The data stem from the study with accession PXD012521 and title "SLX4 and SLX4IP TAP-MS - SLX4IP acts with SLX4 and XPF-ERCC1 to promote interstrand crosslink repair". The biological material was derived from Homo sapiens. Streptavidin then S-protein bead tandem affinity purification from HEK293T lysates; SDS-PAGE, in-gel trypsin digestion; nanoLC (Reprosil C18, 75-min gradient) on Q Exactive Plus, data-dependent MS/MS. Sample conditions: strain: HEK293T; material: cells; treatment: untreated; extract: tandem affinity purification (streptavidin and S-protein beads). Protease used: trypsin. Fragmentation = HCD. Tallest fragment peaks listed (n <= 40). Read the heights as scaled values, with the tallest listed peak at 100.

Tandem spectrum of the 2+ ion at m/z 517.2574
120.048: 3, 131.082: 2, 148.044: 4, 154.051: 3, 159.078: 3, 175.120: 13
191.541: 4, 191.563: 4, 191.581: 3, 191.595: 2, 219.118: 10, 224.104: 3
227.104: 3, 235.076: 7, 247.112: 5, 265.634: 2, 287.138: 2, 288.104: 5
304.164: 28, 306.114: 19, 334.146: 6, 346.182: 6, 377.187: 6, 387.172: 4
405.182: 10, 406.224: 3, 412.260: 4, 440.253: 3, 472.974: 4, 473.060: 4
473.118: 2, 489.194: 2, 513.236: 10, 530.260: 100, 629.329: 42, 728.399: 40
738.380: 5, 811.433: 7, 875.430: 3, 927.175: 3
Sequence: ASM[Oxidation]VVPEER (confidence 99%)
Calculated monoisotopic mass: 1032.4910 Da; Intensity explained: 87%; Organism: Homo sapiens; Precursor neutral mass: 1032.500 Da
What each peak is:
y1 175.120
y2 304.164
y4 530.260
y4(2+) 265.634
y5 629.329
y6 728.399
y7 875.430
b2 159.078
b3 306.114
b4 405.182
y2-NH3 287.138
y4-NH3 513.236
y7-CH4SO 811.433
b3-H2O 288.104
b4-H2O 387.172
b5-CH4SO 440.253
a2 131.082
a4 377.187
int(M[Oxidation]V-CO) 219.118
int(PE) 227.104
int(SM[Oxidation]) 235.076
int(M[Oxidation]V) 247.112
int(SM[Oxidation]V) 334.146
int(M[Oxidation]VV) 346.182